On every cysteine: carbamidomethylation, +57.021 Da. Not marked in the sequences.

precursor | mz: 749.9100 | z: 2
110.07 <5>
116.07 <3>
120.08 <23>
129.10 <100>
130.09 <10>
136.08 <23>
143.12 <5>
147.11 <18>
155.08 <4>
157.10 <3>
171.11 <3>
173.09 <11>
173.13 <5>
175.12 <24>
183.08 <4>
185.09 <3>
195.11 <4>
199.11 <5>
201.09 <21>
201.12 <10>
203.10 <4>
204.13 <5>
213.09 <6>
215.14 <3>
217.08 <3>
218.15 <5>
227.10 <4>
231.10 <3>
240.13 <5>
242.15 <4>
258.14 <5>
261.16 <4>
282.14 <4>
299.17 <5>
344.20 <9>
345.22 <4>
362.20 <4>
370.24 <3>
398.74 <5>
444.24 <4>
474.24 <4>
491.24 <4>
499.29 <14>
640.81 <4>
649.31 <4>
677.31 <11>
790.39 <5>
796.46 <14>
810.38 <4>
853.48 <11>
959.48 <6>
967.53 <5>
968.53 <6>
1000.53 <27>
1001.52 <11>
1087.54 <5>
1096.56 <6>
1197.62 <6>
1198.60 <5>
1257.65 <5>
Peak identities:
y(1): 147.11
y(4): 491.24
y(6): 677.31
y(7): 790.39
y(9): 1000.53
b(3): 242.15
b(4): 370.24
b(5): 499.29
y(1)-H2O: 129.10
y(1)-NH3: 130.09
Assignment: AGLKEPLIGEDQTK 99%
Chemical formula: C65H111N17O23 | Share of listed intensity explained: 37% | Bonds covered: 7 of 13 | Source protein: Major facilitator superfamily (MFS) profile domain-containing protein (PANT1444_LOCUS10284, A0A7S0EQ20) | Observed mass: 1497.805 Da

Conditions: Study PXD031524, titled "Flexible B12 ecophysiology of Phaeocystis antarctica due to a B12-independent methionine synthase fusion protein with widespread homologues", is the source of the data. The analysed material came from Phaeocystis antarctica. Peptides were produced with trypsin as the protease. Data acquired on Q Exactive.